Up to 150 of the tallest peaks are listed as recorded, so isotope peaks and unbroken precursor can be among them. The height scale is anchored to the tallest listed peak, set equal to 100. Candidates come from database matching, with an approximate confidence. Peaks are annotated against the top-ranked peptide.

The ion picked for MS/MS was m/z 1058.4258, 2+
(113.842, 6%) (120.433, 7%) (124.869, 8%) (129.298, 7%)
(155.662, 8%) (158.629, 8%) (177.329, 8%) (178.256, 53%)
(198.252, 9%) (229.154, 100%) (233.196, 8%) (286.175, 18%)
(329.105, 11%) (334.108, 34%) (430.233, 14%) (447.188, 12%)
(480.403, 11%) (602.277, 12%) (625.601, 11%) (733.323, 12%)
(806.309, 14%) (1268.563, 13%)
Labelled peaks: y2 at 229.154, y3 at 286.175, y5 at 430.233, y7 at 602.277, y8 at 733.323, b3 at 334.108, b4 at 447.188, b8 at 806.309
First choice: DAM[Oxidation]IC[Carbamidomethyl]AGASGVSSC[Carbamidomethyl]MGDSGGPL, 0.90
Mods: oxidation on M3, carbamidomethylation on C5 and carbamidomethylation on C14
Formula: C81H134N24O34S4
Calculated monoisotopic mass: 2114.8377 Da
Error: -0.3 ppm
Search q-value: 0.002
Termini: one end was not made by the enzyme

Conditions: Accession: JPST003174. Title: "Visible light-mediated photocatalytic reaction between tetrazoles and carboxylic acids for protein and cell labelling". The study develops a visible light-driven photocatalytic conversion of tetrazoles into nitrile imines that react with carboxylic acids in water, used to label carboxylic acid residues in proteins. Purified model proteins (bovine serum albumin, aldolase, chymotrypsinogen, glutathione S-transferase) and a control versus probe-treated sample were analysed by mass spectrometry to identify labelled sites. Sample details: material: chymotrypsinogen protein. The sample was digested using trypsin. Spectra were acquired by HCD fragmentation.